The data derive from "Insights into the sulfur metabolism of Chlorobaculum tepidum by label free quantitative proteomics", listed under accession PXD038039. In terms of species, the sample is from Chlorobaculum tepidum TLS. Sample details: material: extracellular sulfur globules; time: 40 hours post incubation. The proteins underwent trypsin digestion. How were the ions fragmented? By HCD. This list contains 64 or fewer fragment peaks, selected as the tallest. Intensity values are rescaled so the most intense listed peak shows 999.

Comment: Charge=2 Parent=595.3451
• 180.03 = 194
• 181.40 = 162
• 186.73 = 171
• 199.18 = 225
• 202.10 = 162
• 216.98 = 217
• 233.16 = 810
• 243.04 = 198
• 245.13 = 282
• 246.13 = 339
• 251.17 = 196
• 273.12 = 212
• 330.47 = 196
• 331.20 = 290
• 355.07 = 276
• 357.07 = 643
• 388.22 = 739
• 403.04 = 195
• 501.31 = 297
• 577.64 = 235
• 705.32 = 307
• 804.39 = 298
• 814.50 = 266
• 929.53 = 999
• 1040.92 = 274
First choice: IFDSLIIGPSK [0.99]
Calculated mass: 1188.6754 Da; Error: +0.2 ppm; Share of listed intensity explained: 42%; Backbone bonds with an ion: 5 of 10; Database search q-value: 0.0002; Source protein: DUF2971 domain-containing protein (CT1589, Q8KC37); Residues: 299-309
What each peak is: 929.53 -> y9, 233.16 -> a2, 388.22 -> y4, 501.31 -> y5, 331.20 -> y3, 814.50 -> y8